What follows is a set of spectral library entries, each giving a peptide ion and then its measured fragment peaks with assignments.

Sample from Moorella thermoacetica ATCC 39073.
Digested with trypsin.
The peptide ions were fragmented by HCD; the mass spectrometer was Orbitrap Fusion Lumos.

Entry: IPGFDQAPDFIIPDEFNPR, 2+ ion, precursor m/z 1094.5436
m/z 120.081, Int. 6 immonium F
m/z 136.076, Int. 7
m/z 155.082, Int. 14 int(PG)
m/z 175.119, Int. 7 y1
m/z 178.253, Int. 12
m/z 183.150, Int. 7 a2
m/z 211.144, Int. 6 b2
m/z 213.088, Int. 6 int(PD)
m/z 249.159, Int. 5
m/z 255.145, Int. 9 y2-NH3
m/z 268.166, Int. 11 b3
m/z 272.172, Int. 18 y2
m/z 274.156, Int. 6
m/z 277.154, Int. 6
m/z 302.150, Int. 16 int(PGF)
m/z 315.131, Int. 5 int(DQA)
m/z 360.156, Int. 8 int(PDF)
m/z 369.186, Int. 5 y3-NH3
m/z 371.170, Int. 6
m/z 387.240, Int. 7
m/z 417.177, Int. 50 int(PGFD)
m/z 434.209, Int. 6
m/z 473.240, Int. 8 int(PDFI)
m/z 527.226, Int. 6
m/z 528.215, Int. 5
m/z 530.260, Int. 8 b5
m/z 533.284, Int. 15 y4
m/z 545.235, Int. 15 int(PGFDQ)
m/z 547.294, Int. 7
m/z 571.247, Int. 5
m/z 586.324, Int. 5 int(PDFII)
m/z 588.277, Int. 9
m/z 598.262, Int. 7
m/z 599.244, Int. 6
m/z 603.233, Int. 6
m/z 616.273, Int. 27 int(PGFDQA)
m/z 646.308, Int. 5
m/z 658.325, Int. 6 b6
m/z 662.326, Int. 43 y5
m/z 701.365, Int. 14 a7
m/z 729.361, Int. 12 b7
m/z 857.379, Int. 5 y7-NH3
m/z 874.406, Int. 86 y7
m/z 987.491, Int. 27 y8
m/z 1048.521, Int. 4
m/z 1088.507, Int. 7 b10
m/z 1100.577, Int. 12 y9
m/z 1162.562, Int. 10
m/z 1201.592, Int. 7 b11
m/z 1247.642, Int. 35 y10
m/z 1275.652, Int. 15
m/z 1311.696, Int. 9
m/z 1362.678, Int. 7 y11
m/z 1374.720, Int. 9
m/z 1375.704, Int. 4
m/z 1410.768, Int. 6
m/z 1459.722, Int. 100 y12
m/z 1530.758, Int. 21 y13
m/z 1602.837, Int. 6
m/z 1641.800, Int. 6 y14-NH3
m/z 1658.831, Int. 5 y14
m/z 1659.809, Int. 6
m/z 1677.938, Int. 9
m/z 1773.852, Int. 6 y15
Chance of being right: 99%

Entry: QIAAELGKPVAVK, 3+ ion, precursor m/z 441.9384
m/z 110.072, Int. 9
m/z 120.081, Int. 11
m/z 129.066, Int. 7
m/z 129.103, Int. 31 y1-H2O
m/z 130.087, Int. 14 y1-NH3
m/z 136.076, Int. 18
m/z 143.082, Int. 67
m/z 143.118, Int. 13
m/z 147.113, Int. 21 y1
m/z 157.134, Int. 12
m/z 169.097, Int. 17
m/z 169.133, Int. 10
m/z 171.113, Int. 31
m/z 173.092, Int. 12
m/z 175.119, Int. 23
m/z 178.248, Int. 15
m/z 183.113, Int. 12
m/z 186.124, Int. 9
m/z 196.144, Int. 10
m/z 197.129, Int. 39
m/z 201.087, Int. 65
m/z 201.121, Int. 15
m/z 214.119, Int. 37
m/z 214.153, Int. 7 a2
m/z 227.103, Int. 9
m/z 229.118, Int. 18
m/z 242.150, Int. 46 b2
m/z 249.160, Int. 8
m/z 253.627, Int. 14
m/z 254.150, Int. 8
m/z 255.134, Int. 13
m/z 268.166, Int. 19
m/z 272.124, Int. 100
m/z 282.145, Int. 32
m/z 285.193, Int. 12 a3
m/z 298.140, Int. 20
m/z 300.155, Int. 57
m/z 313.187, Int. 23 b3
m/z 315.166, Int. 26
m/z 325.187, Int. 11
m/z 326.171, Int. 25
m/z 343.161, Int. 64
m/z 343.200, Int. 23
m/z 353.184, Int. 16
m/z 367.684, Int. 7
m/z 371.193, Int. 57
m/z 397.209, Int. 27
m/z 399.186, Int. 9
m/z 414.235, Int. 13
m/z 437.217, Int. 8
m/z 461.790, Int. 7 y9-H2O++
m/z 480.250, Int. 9
m/z 488.285, Int. 9
m/z 495.256, Int. 11 b5-H2O
m/z 506.315, Int. 9 y10++
m/z 513.340, Int. 24 y5
m/z 541.833, Int. 13 y11++
m/z 566.259, Int. 9
m/z 591.331, Int. 7
m/z 605.289, Int. 11
m/z 696.332, Int. 9
m/z 697.334, Int. 29
m/z 698.455, Int. 17 y7
m/z 811.544, Int. 9 y8
Chance of being right: 99%

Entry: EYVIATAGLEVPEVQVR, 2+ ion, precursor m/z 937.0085
m/z 110.071, Int. 12
m/z 136.076, Int. 11 immonium Y
m/z 141.102, Int. 11
m/z 147.113, Int. 9
m/z 157.133, Int. 16
m/z 175.119, Int. 21 y1
m/z 178.252, Int. 22
m/z 185.129, Int. 89
m/z 185.165, Int. 10
m/z 227.103, Int. 11
m/z 232.141, Int. 11
m/z 239.176, Int. 32
m/z 265.118, Int. 22 a2
m/z 269.108, Int. 11
m/z 270.108, Int. 28
m/z 272.175, Int. 9
m/z 284.197, Int. 97
m/z 293.113, Int. 34 b2
m/z 298.142, Int. 17
m/z 300.171, Int. 11
m/z 317.218, Int. 10
m/z 327.129, Int. 27
m/z 369.211, Int. 10
m/z 375.235, Int. 26
m/z 392.181, Int. 20 b3
m/z 397.208, Int. 22
m/z 412.219, Int. 33
m/z 440.216, Int. 28
m/z 496.278, Int. 13
m/z 501.315, Int. 13 y4
m/z 543.314, Int. 100
m/z 553.301, Int. 12 int(PEVQV)
m/z 570.295, Int. 19
m/z 604.306, Int. 29
m/z 642.382, Int. 25
m/z 723.322, Int. 13
m/z 727.410, Int. 57 y6
m/z 730.392, Int. 11
m/z 739.399, Int. 39
m/z 808.421, Int. 11
m/z 818.404, Int. 10
m/z 826.481, Int. 25 y7
m/z 832.417, Int. 18
m/z 836.411, Int. 28
m/z 880.447, Int. 9
m/z 917.474, Int. 12
m/z 945.498, Int. 15
m/z 955.520, Int. 33 y8
m/z 981.564, Int. 30
m/z 1002.522, Int. 77
m/z 1038.583, Int. 67
m/z 1068.607, Int. 12 y9
m/z 1125.627, Int. 61 y10
m/z 1139.583, Int. 79
m/z 1196.666, Int. 30 y11
m/z 1208.686, Int. 18
m/z 1252.669, Int. 20
m/z 1297.712, Int. 38 y12
m/z 1368.750, Int. 34 y13
m/z 1380.736, Int. 10
m/z 1415.730, Int. 11
m/z 1477.788, Int. 84
m/z 1481.853, Int. 11
m/z 1573.786, Int. 18
Chance of being right: 99%

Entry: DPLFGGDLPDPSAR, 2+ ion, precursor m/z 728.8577
m/z 110.072, Int. 3
m/z 120.081, Int. 6 immonium F
m/z 129.102, Int. 2
m/z 136.076, Int. 5
m/z 143.118, Int. 2
m/z 158.093, Int. 2 y1-NH3
m/z 171.077, Int. 2
m/z 171.113, Int. 2
m/z 175.119, Int. 10 y1
m/z 178.240, Int. 3
m/z 183.149, Int. 8 int(PL-CO)
m/z 185.092, Int. 15 a2
m/z 196.061, Int. 5
m/z 211.144, Int. 6 int(PL)
m/z 213.087, Int. 21 b2
m/z 228.135, Int. 3
m/z 233.165, Int. 2
m/z 242.150, Int. 2
m/z 251.102, Int. 3
m/z 270.109, Int. 3
m/z 276.102, Int. 3
m/z 279.097, Int. 3
m/z 288.118, Int. 3
m/z 308.161, Int. 10 b3-H2O
m/z 311.171, Int. 2
m/z 326.172, Int. 31 b3
m/z 341.146, Int. 3
m/z 341.218, Int. 2
m/z 358.213, Int. 2 int(PLF)
m/z 359.157, Int. 3
m/z 377.145, Int. 2 int(FGGD)
m/z 390.143, Int. 2
m/z 394.124, Int. 9
m/z 412.231, Int. 2 y4-H2O
m/z 413.214, Int. 6 y4-NH3
m/z 430.241, Int. 100 y4
m/z 440.214, Int. 2
m/z 445.253, Int. 3
m/z 462.237, Int. 2
m/z 465.162, Int. 6
m/z 473.240, Int. 6 b4
m/z 490.225, Int. 2
m/z 503.227, Int. 4
m/z 530.260, Int. 3 b5
m/z 587.282, Int. 2 b6
m/z 616.322, Int. 2
m/z 625.296, Int. 2 y6-NH3
m/z 642.321, Int. 13 y6
m/z 665.397, Int. 2
m/z 701.439, Int. 5
m/z 702.307, Int. 3 b7
m/z 712.347, Int. 3
m/z 755.405, Int. 22 y7
m/z 830.473, Int. 8
m/z 870.432, Int. 3 y8
m/z 927.457, Int. 7 y9
m/z 929.545, Int. 8
m/z 933.451, Int. 2
m/z 984.476, Int. 39 y10
m/z 1000.581, Int. 18
m/z 1099.652, Int. 5
m/z 1131.544, Int. 24 y11
m/z 1170.670, Int. 2
m/z 1244.629, Int. 4 y12
Chance of being right: 99%